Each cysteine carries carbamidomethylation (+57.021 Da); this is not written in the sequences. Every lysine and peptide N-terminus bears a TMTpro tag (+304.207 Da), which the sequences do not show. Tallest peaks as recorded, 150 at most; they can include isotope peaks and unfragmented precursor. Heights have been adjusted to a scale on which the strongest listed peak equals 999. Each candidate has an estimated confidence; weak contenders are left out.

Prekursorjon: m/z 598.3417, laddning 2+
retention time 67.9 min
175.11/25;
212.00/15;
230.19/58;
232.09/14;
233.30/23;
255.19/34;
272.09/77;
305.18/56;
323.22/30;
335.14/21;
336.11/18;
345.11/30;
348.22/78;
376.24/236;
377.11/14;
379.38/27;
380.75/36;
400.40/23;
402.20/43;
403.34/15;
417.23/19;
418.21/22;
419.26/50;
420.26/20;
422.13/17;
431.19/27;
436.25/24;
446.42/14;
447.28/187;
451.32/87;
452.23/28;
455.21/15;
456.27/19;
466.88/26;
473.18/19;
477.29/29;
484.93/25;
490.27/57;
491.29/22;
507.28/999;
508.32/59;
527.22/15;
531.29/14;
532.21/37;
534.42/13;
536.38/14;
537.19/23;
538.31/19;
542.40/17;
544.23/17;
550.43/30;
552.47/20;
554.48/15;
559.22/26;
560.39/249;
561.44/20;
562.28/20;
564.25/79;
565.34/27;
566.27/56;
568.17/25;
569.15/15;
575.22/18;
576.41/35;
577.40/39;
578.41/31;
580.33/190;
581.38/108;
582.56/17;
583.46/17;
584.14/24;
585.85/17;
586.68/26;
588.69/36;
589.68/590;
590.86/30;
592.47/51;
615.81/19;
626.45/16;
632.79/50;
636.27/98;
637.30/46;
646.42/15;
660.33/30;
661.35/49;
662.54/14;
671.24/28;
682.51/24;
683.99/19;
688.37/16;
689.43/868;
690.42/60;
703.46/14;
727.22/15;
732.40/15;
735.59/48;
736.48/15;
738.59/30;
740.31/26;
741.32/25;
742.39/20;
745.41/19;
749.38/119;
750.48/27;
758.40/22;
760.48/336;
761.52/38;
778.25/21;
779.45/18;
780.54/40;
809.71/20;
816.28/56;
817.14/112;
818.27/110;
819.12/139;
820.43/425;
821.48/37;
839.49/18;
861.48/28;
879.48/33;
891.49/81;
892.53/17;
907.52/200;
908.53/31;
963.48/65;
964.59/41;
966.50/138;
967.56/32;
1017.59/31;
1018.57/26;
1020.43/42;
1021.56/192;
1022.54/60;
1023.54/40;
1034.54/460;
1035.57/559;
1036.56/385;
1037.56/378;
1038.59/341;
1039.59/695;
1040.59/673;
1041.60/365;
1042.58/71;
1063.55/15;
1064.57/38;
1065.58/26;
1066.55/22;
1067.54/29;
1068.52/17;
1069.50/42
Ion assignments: y1 175.11; y2-NH3 272.09; a1 348.22; b1 376.24; b1 iso1 377.11; y3-H2O 418.21; y3 436.25; b2 447.28; y4-NH3 490.27; y4-NH3 iso1 491.29; y4 507.28; y4 iso1 508.32; b3 560.39; b3 iso1 561.44; prec-H2O(2+) 589.68; y5 636.27; y5 iso1 637.30; b4 689.43; b4 iso1 690.42; y6 749.38; y6 iso1 750.48; b5 760.48; b5 iso1 761.52; y7 820.43; y7 iso1 821.48; b6 907.52; b6 iso1 908.53; b7 1021.56; b7 iso1 1022.54
Putative IDs:
1) AAIEAFNR, confident
Elemental formula: C47[13C]7H87N13[15N]2O15 | Bond coverage: 7 of 7 | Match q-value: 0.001 | Precursor neutral mass: 1194.669 Da | Stretches of unproven order: none

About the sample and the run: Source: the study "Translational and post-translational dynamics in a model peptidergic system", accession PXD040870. Sample species: Rattus norvegicus. Enzyme: trypsin. Acquisition details: instrument Orbitrap Fusion Lumos, fragmentation CID. Expect fragment mass errors of up to 0.5 m/z.